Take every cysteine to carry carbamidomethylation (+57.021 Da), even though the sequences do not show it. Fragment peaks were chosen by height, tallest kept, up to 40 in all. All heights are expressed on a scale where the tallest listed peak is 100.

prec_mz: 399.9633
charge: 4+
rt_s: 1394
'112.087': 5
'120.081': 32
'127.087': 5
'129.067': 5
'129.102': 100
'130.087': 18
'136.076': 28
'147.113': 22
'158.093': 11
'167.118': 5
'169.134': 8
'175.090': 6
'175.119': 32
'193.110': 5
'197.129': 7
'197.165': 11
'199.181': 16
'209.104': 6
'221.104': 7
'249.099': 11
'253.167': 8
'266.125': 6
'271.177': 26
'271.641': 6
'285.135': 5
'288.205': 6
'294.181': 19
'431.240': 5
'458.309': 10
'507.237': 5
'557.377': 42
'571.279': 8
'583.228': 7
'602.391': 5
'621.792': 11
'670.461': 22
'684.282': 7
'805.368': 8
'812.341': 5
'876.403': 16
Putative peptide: KLLTGAHAMDQHFK
Probability: 0.99
Not ruled out: none close
PTMs: none
Molecular formula: C71H113N21O19S
Error: -0.1 ppm
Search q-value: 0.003
Protein: Glucose-6-phosphate isomerase (M513_06373, A0A085M671)
Position in protein: 445-458
Species: Trichuris suis
Observed mass: 1595.824 Da
Peptide ends: one end was not made by the enzyme
Order taken from the database: K1-L3, T4-A6, M9-Q11
Ions assigned:
* 120.08 = immonium F
* 129.10 = y1-H2O
* 130.09 = y1-NH3
* 147.11 = y1
* 169.13 = b3-H2O 2+
* 266.13 = int. GAH
* 271.64 = y4-NH3 2+
* 294.18 = y2
* 431.24 = y3
* 507.24 = y8 2+
* 621.79 = y11 2+
* 805.37 = y6
* 876.40 = y7

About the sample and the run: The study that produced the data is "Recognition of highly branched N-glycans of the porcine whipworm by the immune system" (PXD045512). Organism(s): Trichuris suis. Protease for the digest: trypsin. The instrument in this experiment was Q Exactive.